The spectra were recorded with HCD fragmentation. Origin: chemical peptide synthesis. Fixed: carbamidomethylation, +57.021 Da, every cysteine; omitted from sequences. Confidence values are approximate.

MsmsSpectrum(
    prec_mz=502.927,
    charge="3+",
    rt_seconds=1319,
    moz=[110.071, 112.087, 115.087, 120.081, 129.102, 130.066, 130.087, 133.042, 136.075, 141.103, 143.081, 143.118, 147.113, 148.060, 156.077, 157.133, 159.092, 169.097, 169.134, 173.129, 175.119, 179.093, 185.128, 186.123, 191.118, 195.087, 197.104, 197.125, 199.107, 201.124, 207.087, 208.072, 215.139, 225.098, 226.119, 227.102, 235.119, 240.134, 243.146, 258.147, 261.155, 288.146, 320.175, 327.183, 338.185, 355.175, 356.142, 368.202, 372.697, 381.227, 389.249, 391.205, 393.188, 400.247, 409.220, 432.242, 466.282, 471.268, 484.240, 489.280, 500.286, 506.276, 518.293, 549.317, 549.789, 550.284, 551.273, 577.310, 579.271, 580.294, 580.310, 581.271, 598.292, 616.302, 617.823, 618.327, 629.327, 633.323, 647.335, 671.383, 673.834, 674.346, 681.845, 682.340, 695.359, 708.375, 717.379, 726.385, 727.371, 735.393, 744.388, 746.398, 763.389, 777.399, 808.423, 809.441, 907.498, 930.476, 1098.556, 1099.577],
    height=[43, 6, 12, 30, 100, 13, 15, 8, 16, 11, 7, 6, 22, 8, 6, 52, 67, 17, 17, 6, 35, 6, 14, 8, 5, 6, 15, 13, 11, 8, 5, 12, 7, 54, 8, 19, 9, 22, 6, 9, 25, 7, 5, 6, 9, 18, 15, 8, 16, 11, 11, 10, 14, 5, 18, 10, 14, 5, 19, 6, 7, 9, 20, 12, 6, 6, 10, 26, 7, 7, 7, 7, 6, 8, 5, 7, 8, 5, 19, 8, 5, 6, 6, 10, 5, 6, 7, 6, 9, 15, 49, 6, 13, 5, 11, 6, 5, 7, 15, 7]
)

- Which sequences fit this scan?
  ALSHPAWPEEKNK (prob. 0.99)

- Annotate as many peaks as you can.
  immonium H = 110.071; y1-H2O = 129.102; y1-NH3 = 130.087; y1 = 147.113; a2 = 157.133; immonium W = 159.092; b2 = 185.128; y2-H2O = 243.146; y2 = 261.155; int(LSH) = 338.185; int(PAW) = 355.175; int(PEE) = 356.142; y6++ = 372.697; a4 = 381.227; y3 = 389.249; b4-H2O = 391.205; int(SHPA) = 393.188; b4 = 409.220; int(PEEK) = 484.240; y4-H2O = 500.286; b5 = 506.276; y4 = 518.293; a6 = 549.317; y9++ = 549.789; b6 = 577.310; int(PAWPE) = 581.271; y5-H2O = 629.327; y5 = 647.335; y6-H2O = 726.385; a7 = 735.393; y6 = 744.388; b7 = 763.389; y7 = 930.476; y9 = 1098.556

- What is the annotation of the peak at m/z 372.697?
  You are looking at y6++ at m/z 372.697, which corresponds to the last 6 residues (PEEKNK), charge 2+.

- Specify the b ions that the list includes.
  b2, b4, b5, b6 and b7.

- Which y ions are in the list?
  y1, y2, y3, y4, y5, y6, y7 and y9.